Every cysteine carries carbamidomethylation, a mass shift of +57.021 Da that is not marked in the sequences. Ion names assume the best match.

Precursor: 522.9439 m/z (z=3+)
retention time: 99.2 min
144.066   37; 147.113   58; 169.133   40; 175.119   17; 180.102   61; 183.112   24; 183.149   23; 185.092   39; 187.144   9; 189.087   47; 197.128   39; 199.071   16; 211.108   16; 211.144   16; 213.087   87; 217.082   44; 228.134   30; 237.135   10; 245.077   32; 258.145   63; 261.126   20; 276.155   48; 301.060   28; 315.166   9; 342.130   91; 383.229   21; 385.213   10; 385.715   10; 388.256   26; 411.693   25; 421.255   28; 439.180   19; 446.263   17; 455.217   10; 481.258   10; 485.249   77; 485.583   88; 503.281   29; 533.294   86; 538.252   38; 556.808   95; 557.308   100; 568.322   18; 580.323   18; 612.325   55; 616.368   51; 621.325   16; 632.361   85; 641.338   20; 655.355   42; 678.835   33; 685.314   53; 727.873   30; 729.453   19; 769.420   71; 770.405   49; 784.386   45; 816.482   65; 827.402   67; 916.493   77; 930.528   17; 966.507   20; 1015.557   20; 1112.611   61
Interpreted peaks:
| m/z | ion |
|---|---|
| 557.308 | y10++ M+1 |
| 556.808 | y10++ |
| 342.130 | internal-PDE |
| 485.583 | y13+++ M+1 |
| 533.294 | y5+ |
| 632.361 | y6+ |
| 485.249 | y13+++ |
| 916.493 | y8+ |
| 769.420 | y7+ |
| 258.145 | y2-H2O+ |
| 1112.611 | y10+ |
| 147.113 | y1+ |
| 612.325 | y11-H2O++ |
| 276.155 | y2+ |
| 538.252 | internal-PDEPV |
| 183.149 | a2+ |
| 1015.557 | y9+ |
| 439.180 | internal-PDEP |
| 580.323 | internal-PVFHV |
| 446.263 | y4+ |
| 211.144 | b2+ |
| 621.325 | y11++ |
| 385.213 | y7++ |
| 455.217 | b4+ |
| 481.258 | internal-PVFH |
Candidate: LPDEPVFHVSGLEK
Certainty: very high, 99%
Competing matches: none found
Modified residues: none
Theoretical neutral mass: 1565.8090 Da
Error: +0.6 ppm
Bonds covered: 12 of 13
Observed mass: 1565.810 Da
Another precursor seems to contribute: LNSLLDGALK, charge 2, m/z 522.31; its peaks: b2+ 228.134, b3+ 315.166, y4+ 388.256, y5+ 503.281, y6+ 616.368, y7+ 729.453, y8+ 816.482, y9+ 930.528

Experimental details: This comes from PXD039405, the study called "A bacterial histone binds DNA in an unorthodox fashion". Cleavage enzyme: trypsin. Note that fragmentation was by HCD.